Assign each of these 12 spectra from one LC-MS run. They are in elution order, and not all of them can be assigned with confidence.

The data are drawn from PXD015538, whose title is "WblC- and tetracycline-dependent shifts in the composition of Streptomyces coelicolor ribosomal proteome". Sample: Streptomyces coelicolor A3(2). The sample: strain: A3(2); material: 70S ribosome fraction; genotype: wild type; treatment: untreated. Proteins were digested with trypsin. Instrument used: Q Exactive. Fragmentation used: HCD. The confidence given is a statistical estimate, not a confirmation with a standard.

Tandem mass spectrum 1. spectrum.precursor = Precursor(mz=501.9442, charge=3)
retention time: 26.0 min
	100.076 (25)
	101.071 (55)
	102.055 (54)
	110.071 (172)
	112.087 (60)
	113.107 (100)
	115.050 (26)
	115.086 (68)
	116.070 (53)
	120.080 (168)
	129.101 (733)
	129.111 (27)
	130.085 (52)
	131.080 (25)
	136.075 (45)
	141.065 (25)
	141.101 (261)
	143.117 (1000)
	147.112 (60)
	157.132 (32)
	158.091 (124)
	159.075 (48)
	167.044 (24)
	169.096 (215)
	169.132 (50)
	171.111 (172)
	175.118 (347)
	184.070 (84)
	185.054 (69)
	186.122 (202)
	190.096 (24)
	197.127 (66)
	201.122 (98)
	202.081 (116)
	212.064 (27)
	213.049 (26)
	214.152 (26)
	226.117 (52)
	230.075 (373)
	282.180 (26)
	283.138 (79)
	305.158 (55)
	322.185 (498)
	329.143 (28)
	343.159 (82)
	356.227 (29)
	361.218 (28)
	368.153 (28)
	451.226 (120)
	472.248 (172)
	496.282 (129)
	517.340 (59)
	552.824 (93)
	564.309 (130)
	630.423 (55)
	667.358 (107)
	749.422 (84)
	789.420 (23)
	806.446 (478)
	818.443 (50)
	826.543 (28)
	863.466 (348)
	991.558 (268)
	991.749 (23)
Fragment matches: y(1) 175.118; y(2) 322.185; y(3) 451.226; y(3)++ 226.117; y(4) 564.309; y(6) 749.422; y(7) 806.446; y(8) 991.558; y(8)++ 496.282; y(9)++ 552.824; y(11)++ 667.358; b(2) 171.111; y(1)-NH3 158.091; y(2)-NH3 305.158; y(7)-NH3 789.420; a(2) 143.117; internal-GG 115.050; internal-GK 186.122; internal-ND-CO 202.081; internal-ND 230.075; internal-VND 329.143; internal-NDI 343.159; internal-IK(cam)G 356.227; imm E 102.055; imm R-NH3 112.087; imm F 120.080; imm R 129.111
Potential peptides:
#1 AVNDIK(cam)GGKIEFR (toss-up)
#2 AVNDIKGGK(cam)IEFR (long shot)
The doubt is over which residue is modified.

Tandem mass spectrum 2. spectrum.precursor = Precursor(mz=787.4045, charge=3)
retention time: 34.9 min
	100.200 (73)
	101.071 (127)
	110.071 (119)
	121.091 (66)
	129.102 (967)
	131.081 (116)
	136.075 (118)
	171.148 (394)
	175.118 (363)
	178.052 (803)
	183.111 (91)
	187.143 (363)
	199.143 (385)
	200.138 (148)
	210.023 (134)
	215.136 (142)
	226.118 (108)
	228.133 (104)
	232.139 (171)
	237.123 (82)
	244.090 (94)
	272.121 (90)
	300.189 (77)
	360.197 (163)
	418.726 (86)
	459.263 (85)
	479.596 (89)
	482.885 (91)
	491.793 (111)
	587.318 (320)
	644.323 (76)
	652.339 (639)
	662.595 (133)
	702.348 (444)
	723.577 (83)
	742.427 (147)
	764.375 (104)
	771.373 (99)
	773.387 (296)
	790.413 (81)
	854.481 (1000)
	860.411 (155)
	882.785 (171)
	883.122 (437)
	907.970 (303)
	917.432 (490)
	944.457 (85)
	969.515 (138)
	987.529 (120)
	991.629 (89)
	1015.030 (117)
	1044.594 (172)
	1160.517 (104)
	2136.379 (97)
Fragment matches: y(1) 175.118; y(2) 232.139; y(3) 360.197; y(4) 459.263; y(5) 587.318; y(6) 702.348; y(7) 773.387; y(8) 860.411; y(9) 917.432; y(12) 1160.517; b(2) 199.143; b(9) 987.529; b(9)-H2O 969.515; a(2) 171.148; internal-DGA 244.090; internal-VDG 272.121; imm Q 101.071
Potential peptides:
#1 VVITKDETTIVDGAGSADQVQGR selected as M+1 (near certain)
Elemental formula: C98H167N29O38

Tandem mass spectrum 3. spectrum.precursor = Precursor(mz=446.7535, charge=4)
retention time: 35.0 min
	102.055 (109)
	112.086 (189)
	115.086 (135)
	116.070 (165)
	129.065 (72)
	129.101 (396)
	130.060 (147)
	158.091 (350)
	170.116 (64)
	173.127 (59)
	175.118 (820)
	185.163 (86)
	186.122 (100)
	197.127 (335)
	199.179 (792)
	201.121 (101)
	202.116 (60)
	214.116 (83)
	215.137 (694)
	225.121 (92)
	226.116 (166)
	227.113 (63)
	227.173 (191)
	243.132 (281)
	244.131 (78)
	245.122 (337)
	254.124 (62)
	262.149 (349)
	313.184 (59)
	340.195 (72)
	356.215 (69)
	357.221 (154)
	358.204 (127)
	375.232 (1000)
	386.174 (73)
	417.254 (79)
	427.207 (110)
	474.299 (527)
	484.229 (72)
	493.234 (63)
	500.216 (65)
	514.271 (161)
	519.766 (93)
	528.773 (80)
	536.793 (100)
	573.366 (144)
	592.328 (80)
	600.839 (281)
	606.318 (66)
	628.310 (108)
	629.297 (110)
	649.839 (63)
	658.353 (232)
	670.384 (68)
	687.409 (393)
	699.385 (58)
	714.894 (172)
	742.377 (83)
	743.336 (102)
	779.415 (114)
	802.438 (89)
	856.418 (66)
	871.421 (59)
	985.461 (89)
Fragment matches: y(1) 175.118; y(2) 262.149; y(3) 375.232; y(4) 474.299; y(5) 573.366; y(6) 687.409; y(7) 802.438; y(9)++ 536.793; y(10)++ 600.839; y(11)++ 658.353; y(12)++ 714.894; y(13)++ 779.415; b(2) 227.173; b(3) 356.215; b(10)++ 606.318; y(1)-NH3 158.091; y(2)-NH3 245.122; y(3)-H2O 357.221; y(6)-NH3 670.384; y(10)-NH3++ 592.328; y(11)-NH3++ 649.839; a(2) 199.179; internal-LS-CO 173.127; internal-NV-CO 186.122; internal-LS 201.121; internal-NV 214.116; internal-IE-CO 215.137; internal-IE-H2O 225.121; internal-IE 243.132; internal-NVV 313.184; internal-NRN(deam) 386.174; internal-NRN(deam)N 500.216; internal-DKNR 514.271; imm E 102.055; imm R-NH3 112.086
Potential peptides:
#1 IIELDKNRN(deam)NVVLSR (toss-up)
#2 IIELDKNRNN(deam)VVLSR (long shot)
#3 IIELDKN(deam)RNNVVLSR (long shot)
The doubt is over which residue is modified.

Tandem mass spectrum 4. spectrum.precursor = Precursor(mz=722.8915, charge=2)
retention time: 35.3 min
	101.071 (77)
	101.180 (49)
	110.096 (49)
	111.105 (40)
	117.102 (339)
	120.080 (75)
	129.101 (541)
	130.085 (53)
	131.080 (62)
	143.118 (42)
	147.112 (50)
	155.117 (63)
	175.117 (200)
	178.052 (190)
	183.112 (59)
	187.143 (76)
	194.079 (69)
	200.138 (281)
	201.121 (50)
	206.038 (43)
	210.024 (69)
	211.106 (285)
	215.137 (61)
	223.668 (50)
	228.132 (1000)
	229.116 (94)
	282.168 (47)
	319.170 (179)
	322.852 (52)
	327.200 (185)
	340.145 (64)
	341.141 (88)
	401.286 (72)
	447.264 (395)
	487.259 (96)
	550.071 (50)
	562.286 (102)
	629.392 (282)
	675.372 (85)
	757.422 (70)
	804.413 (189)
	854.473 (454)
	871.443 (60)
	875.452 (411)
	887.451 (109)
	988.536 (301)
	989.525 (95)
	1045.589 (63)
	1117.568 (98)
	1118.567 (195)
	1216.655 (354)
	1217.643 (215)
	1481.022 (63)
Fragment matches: y(1) 147.112; y(4) 447.264; y(5) 562.286; y(6) 675.372; y(7) 804.413; y(8) 875.452; y(9) 988.536; y(10) 1117.568; y(11) 1216.655; b(2) 228.132; b(3) 327.200; y(1)-H2O 129.101; y(1)-NH3 130.085; b(2)-NH3 211.106; a(2) 200.138; internal-VE-CO 201.121; internal-VE 229.116; imm Q 101.071; y(10) iso1 1118.567
Potential peptides:
#1 VQVEIAEIDSRGK selected as M+1 (near certain)
Elemental formula: C61H106N18O22

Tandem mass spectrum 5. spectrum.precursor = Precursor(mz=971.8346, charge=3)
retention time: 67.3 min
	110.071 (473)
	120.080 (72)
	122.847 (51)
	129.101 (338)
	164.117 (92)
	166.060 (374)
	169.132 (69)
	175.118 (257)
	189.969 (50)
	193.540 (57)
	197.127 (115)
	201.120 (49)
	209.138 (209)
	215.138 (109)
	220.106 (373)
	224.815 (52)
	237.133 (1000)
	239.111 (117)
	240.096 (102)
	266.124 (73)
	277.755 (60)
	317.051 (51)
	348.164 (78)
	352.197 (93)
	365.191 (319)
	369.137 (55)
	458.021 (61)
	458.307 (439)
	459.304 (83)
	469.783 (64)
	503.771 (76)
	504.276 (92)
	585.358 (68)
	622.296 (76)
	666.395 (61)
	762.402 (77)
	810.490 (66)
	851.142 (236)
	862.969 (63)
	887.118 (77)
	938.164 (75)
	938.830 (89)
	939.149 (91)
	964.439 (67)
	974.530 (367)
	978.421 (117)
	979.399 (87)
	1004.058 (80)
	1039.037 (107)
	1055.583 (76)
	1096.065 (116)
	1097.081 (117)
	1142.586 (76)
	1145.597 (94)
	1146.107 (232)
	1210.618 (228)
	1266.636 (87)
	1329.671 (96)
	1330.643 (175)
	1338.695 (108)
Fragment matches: y(1) 175.118; y(4) 458.307; y(8)++ 503.771; y(16)++ 974.530; y(18)++ 1096.065; y(19)++ 1145.597; b(2) 237.133; b(3) 365.191; b(5) 622.296; b(8) 964.439; y(22)-NH3++ 1329.671; b(3)-NH3 348.164; a(2) 209.138; internal-HQ 266.124; imm H 110.071; imm F 120.080; y(8)++ iso1 504.276; y(19)++ iso1 1146.107
Potential peptides:
#1 VHQQEVNEPFKVLELDNRYDVIAR selected as M+2 (likely)
#2 VHQQEVN(deam)EPFKVLELDNRYDVIAR selected as M+1 (long shot)
The extra dalton could be deamidation or an isotope peak.

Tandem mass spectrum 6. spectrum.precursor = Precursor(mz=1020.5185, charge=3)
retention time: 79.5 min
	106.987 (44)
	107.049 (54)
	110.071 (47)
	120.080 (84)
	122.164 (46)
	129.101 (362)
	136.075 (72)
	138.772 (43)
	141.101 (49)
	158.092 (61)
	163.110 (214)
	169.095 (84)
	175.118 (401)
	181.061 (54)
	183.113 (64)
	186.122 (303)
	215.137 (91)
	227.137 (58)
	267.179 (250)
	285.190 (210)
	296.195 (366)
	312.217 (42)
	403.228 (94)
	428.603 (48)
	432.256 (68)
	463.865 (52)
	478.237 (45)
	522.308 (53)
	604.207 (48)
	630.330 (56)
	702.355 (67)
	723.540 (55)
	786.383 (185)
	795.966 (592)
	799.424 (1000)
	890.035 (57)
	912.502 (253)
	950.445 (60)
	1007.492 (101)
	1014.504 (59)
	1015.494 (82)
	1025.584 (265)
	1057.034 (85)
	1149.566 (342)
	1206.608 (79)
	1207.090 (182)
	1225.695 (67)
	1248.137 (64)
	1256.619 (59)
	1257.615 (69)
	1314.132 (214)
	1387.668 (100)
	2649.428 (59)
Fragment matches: y(1) 175.118; y(4) 522.308; y(12)++ 786.383; y(15)++ 950.445; y(19)++ 1149.566; y(21)++ 1256.619; y(22)++ 1314.132; y(23)++ 1387.668; b(2) 186.122; b(3) 285.190; b(4) 432.256; y(1)-NH3 158.092; b(2)-NH3 169.095; b(3)-H2O 267.179; precursor-NH3+++ 1014.504; imm H 110.071; imm F 120.080; imm Y 136.075
Potential peptides:
#1 GKVFN(deam)TLGEVLNVDEQYTGERWPIHR selected as M+1 (likely)
#2 GKVFNTLGEVLNVDEQYTGERWPIHR selected as M+2 (long shot)
The extra dalton could be deamidation or an isotope peak.

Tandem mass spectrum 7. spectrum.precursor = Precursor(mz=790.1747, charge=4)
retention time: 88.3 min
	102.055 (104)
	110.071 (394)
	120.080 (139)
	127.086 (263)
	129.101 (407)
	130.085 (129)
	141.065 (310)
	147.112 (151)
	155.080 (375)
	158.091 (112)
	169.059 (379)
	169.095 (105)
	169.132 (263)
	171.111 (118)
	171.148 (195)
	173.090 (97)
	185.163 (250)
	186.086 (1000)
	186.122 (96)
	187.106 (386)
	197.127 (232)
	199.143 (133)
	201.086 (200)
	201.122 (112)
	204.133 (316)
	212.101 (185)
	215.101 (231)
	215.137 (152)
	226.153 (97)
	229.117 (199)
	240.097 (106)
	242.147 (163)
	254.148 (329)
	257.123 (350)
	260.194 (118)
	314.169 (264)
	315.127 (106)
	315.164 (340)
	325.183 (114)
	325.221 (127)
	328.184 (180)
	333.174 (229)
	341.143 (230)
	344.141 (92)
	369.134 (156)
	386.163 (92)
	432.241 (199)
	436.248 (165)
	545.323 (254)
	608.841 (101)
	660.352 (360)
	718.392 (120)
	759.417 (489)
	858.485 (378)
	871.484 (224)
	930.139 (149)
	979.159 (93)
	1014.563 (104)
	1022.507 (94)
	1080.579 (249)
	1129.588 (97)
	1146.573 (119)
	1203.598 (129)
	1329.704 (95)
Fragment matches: y(1) 147.112; y(2) 204.133; y(3) 333.174; y(4) 432.241; y(5) 545.323; y(6) 660.352; y(7) 759.417; y(8) 858.485; y(20)++ 1080.579; b(2) 186.086; b(3) 257.123; b(4) 386.163; y(1)-H2O 129.101; y(1)-NH3 130.085; y(2)-H2O 186.122; y(2)-NH3 187.106; y(3)-H2O 315.164; b(2)-NH3 169.059; b(3)-NH3 240.097; b(4)-NH3 369.134; a(2) 158.091; internal-VP-CO 169.132; internal-LG 171.111; internal-VV-CO 171.148; internal-AE-CO 173.090; internal-VP 197.127; internal-VV 199.143; internal-AE 201.086; internal-DL-CO 201.122; internal-VD 215.101; internal-LT 215.137; internal-DL 229.117; internal-LGA 242.147; internal-GVP 254.148; internal-AEL 314.169; internal-NAE 315.127; internal-VDL 328.184; internal-PHDRIV 718.392; imm E 102.055; imm H 110.071
Potential peptides:
#1 ANAELGALTGVPHDRIVIAEDGVVVDLVEGK selected as M+1 (very likely)
Elemental formula: C138H230N38O46

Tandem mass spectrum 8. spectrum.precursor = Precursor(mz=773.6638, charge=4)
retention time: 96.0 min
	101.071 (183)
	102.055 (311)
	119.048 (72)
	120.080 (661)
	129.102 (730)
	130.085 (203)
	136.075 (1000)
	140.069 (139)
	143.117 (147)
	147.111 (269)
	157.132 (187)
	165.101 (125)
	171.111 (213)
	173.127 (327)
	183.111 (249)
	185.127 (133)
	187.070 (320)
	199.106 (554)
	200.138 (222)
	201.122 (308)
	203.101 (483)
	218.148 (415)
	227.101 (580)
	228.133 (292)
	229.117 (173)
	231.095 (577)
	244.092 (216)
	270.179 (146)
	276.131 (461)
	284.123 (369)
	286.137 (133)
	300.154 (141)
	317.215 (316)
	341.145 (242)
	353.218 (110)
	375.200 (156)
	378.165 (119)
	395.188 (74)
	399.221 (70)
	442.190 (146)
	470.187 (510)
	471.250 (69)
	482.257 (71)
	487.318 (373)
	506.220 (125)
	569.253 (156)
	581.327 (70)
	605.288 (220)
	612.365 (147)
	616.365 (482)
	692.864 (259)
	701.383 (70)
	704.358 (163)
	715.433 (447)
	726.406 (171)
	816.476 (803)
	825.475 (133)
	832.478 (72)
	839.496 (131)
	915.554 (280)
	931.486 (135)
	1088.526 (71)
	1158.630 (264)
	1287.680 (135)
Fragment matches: y(1) 147.111; y(2) 218.148; y(3) 317.215; y(5) 487.318; y(6) 616.365; y(7) 715.433; y(8) 816.476; y(9) 915.554; y(12) 1158.630; y(14)++ 692.864; b(2) 231.095; b(3) 378.165; b(4) 506.220; b(5) 605.288; b(6) 704.358; b(8) 931.486; b(11) 1287.680; y(1)-H2O 129.102; y(1)-NH3 130.085; y(2)-H2O 200.138; y(2)-NH3 201.122; a(2) 203.101; internal-GL-CO 143.117; internal-LA-CO 157.132; internal-GL 171.111; internal-LA 185.127; internal-EG 187.070; internal-PE-CO 199.106; internal-PE 227.101; internal-QV 228.133; internal-LD 229.117; internal-EGG 244.092; internal-GLV 270.179; internal-FQ 276.131; internal-PEG 284.123; internal-GEV 286.137; internal-EGL 300.154; internal-PEGG 341.145; internal-FQV 375.200; internal-VEGL 399.221; internal-PEGGE 470.187; internal-NLDK 471.250; internal-PEGGEV 569.253; imm Q 101.071; imm E 102.055; imm F 120.080; imm Y 136.075
Potential peptides:
#1 TEFQVVNLDKLAALYPEGGEVTVEGLVAK selected as M+2 (near certain)
Elemental formula: C140H225N33O45

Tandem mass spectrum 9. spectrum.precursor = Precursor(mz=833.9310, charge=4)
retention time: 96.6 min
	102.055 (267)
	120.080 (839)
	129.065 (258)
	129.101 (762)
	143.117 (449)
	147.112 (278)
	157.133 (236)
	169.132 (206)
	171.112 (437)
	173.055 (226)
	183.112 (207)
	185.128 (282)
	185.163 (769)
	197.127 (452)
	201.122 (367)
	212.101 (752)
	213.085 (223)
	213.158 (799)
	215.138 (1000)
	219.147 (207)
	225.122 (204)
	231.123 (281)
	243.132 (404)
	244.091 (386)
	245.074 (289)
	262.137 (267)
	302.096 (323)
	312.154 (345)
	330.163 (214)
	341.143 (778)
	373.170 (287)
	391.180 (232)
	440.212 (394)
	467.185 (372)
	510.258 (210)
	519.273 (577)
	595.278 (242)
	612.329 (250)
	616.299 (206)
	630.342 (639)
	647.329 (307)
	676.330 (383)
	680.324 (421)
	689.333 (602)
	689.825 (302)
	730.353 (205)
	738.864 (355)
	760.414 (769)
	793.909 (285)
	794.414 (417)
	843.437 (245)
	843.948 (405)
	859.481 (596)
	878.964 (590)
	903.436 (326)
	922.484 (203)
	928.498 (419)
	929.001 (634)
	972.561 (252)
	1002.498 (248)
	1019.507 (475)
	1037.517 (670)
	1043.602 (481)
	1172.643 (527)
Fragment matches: y(1) 147.112; y(2) 262.137; y(3) 391.180; y(4) 519.273; y(5) 647.329; y(6) 760.414; y(7) 859.481; y(8) 972.561; y(9) 1043.602; y(10) 1172.643; y(14)++ 793.909; y(15)++ 843.437; y(16)++ 878.964; y(17)++ 928.498; b(2) 243.132; b(3) 330.163; b(8) 922.484; b(9) 1037.517; b(12)++ 689.333; b(13)++ 738.864; y(1)-H2O 129.101; y(3)-H2O 373.170; b(2)-H2O 225.122; b(3)-H2O 312.154; b(9)-H2O 1019.507; b(9)-H2O++ 510.258; b(11)-NH3++ 616.299; b(12)-H2O++ 680.324; b(13)-NH3++ 730.353; a(1) 102.055; a(2) 215.138; internal-VA-CO 143.117; internal-AL-CO 157.133; internal-VA 171.112; internal-GD 173.055; internal-LS-H2O 183.112; internal-AL 185.128; internal-LV-CO 185.163; internal-LS 201.122; internal-PN 212.101; internal-DP 213.085; internal-LV 213.158; internal-NE 244.091; internal-DE 245.074; internal-GDE 302.096; internal-PNE 341.143; internal-PNEV 440.212; internal-HDVD 467.185; y(14)++ iso1 794.414; y(17)++ iso1 929.001
Potential peptides:
#1 ELSIKHDVDPNEVVAVGDEIEALVLQKEDK selected as M+1 (near certain)
Elemental formula: C145H239N37O52

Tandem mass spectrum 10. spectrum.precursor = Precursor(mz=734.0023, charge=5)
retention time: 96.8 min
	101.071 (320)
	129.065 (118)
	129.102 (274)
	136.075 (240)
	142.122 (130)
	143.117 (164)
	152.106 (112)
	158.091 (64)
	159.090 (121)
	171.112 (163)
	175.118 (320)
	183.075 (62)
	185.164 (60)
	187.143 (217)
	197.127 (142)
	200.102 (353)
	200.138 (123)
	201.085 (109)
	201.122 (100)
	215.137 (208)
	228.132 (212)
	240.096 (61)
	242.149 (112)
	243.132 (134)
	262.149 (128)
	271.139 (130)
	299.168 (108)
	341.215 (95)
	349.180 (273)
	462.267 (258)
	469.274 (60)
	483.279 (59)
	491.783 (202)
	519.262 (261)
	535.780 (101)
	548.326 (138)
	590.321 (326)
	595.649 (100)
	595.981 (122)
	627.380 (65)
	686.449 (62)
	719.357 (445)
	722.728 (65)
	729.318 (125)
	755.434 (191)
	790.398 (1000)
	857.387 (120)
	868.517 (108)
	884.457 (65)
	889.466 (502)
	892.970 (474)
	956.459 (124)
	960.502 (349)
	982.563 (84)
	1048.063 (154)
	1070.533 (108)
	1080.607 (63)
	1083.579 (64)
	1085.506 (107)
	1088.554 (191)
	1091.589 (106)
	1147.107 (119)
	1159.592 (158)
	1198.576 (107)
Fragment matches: y(1) 175.118; y(2) 262.149; y(3) 349.180; y(4) 462.267; y(5) 590.321; y(6) 719.357; y(7) 790.398; y(8) 889.466; y(9) 960.502; y(10) 1088.554; y(11) 1159.592; b(2) 215.137; b(6) 627.380; b(7) 755.434; b(8) 868.517; b(9) 982.563; b(9)++ 491.783; b(10)++ 548.326; b(21)++ 1147.107; y(1)-NH3 158.091; y(10)-H2O++ 535.780; b(2)-H2O 197.127; a(2) 187.143; internal-VA-CO 143.117; internal-VA 171.112; internal-AE-H2O 183.075; internal-AQ 200.102; internal-QV-CO 200.138; internal-AE 201.085; internal-LS 201.122; internal-QV 228.132; internal-QL 242.149; internal-LE 243.132; internal-AQA 271.139; internal-VAQ 299.168; internal-VQL 341.215; internal-QVQL 469.274; imm Q 101.071
Potential peptides:
#1 LTGKQVQLNILEVKSPETDAQLVAQAVAEQLSSR selected as M+2 (near certain)
Elemental formula: C158H271N45O54

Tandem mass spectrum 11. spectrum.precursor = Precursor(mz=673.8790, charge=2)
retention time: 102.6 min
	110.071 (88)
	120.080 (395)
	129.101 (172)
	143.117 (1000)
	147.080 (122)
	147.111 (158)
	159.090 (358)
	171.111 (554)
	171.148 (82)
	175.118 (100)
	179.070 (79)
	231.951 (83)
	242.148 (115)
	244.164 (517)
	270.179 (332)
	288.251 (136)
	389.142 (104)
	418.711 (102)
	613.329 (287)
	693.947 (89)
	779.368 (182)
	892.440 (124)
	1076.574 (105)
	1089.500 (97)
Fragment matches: y(1) 147.111; y(2) 244.164; y(6) 779.368; y(7) 892.440; y(9) 1076.574; b(2) 171.111; b(3) 270.179; y(1)-H2O 129.101; a(2) 143.117; internal-SDW 389.142; imm F 120.080; imm W 159.090
Potential peptides:
#1 GIVALLSDWFPK selected as M+1 (near certain)
Elemental formula: C66H100N14O16

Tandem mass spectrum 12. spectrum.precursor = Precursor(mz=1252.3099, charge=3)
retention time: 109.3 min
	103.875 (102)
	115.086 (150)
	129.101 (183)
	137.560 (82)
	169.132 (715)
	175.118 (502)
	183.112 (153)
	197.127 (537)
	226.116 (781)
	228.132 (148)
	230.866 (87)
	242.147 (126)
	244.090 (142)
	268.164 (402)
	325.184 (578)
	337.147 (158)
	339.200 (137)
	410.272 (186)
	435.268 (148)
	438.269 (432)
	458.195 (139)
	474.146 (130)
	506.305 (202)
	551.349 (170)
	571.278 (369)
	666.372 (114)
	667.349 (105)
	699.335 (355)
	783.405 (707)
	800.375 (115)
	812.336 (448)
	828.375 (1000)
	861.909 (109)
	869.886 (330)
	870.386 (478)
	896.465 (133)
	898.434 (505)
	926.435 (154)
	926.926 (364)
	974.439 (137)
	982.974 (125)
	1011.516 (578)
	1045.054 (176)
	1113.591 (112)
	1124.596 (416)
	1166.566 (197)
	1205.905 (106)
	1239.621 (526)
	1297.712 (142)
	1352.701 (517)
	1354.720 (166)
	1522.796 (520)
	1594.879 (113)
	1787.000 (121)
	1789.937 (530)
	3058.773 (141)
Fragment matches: y(1) 175.118; y(3) 435.268; y(4) 506.305; y(6) 783.405; y(7) 898.434; y(8) 1011.516; y(9) 1124.596; y(10) 1239.621; y(11) 1352.701; y(13) 1522.796; b(4) 458.195; b(5) 571.278; b(6) 699.335; b(7) 828.375; b(10) 1166.566; b(15)++ 869.886; b(16)++ 926.435; b(17)++ 982.974; internal-PV-CO 169.132; internal-PV 197.127; internal-PQ 226.116; internal-IN 228.132; internal-IQ 242.147; internal-NE 244.090; internal-PVA 268.164; internal-PVAG 325.184; internal-PQI 339.200; internal-PVAGI 438.269; internal-PVAGIL 551.349; b(15)++ iso1 870.386
Potential peptides:
#1 GRDEIQEPQINEDDVLIPVAGILDILDNYAFIR selected as M+1 (near certain)
Elemental formula: C167H265N43O55